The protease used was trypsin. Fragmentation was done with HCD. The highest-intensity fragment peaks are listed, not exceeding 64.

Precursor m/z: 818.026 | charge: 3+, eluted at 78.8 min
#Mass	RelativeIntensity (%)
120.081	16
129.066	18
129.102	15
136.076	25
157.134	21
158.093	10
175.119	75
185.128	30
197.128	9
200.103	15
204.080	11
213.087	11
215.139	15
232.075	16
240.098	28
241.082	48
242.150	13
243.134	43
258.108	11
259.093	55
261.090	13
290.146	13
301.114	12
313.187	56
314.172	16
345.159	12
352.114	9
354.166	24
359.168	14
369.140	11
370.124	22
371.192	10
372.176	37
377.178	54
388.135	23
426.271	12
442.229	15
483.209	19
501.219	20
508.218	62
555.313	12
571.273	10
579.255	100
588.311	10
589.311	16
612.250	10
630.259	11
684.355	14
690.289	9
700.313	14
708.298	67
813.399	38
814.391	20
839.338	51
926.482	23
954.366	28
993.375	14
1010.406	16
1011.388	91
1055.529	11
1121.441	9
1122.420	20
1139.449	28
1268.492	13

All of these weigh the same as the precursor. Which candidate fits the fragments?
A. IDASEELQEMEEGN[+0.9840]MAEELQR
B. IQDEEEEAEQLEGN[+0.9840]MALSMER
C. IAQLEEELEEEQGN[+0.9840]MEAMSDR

C. A count of matched b and y ions gives 1 for A, 2 for B and 19 for C.

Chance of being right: 99%
Fragment ions: a2 = 157.134, y1-NH3 = 158.093, y1 = 175.119, b2 = 185.128, int. AQ = 200.103, int. LE-CO = 215.139, int. EQ-H2O = 240.098, int. EE-H2O = 241.082, int. QL = 242.150, int. LE = 243.134, int. EQ = 258.108, int. EE = 259.093, int. ME = 261.090, y2 = 290.146, int. QGN[+0.9840] = 301.114, b3 = 313.187, int. LEE-H2O = 354.166, y3-H2O = 359.168, int. EEE-H2O = 370.124, int. QLE = 371.192, int. LEE = 372.176, y3 = 377.178, int. EEE = 388.135, b4 = 426.271, int. AQLE = 442.229, int. LEEE = 501.219, y4 = 508.218, b5 = 555.313, y5 = 579.255, b6 = 684.355, y6-H2O = 690.289, y6 = 708.298, b7 = 813.399, y7 = 839.338, b8 = 926.482, y8 = 954.366, y9-H2O = 993.375, y9 = 1011.388, b9 = 1055.529, y10-H2O = 1121.441, y10-NH3 = 1122.420, y10 = 1139.449, y11 = 1268.492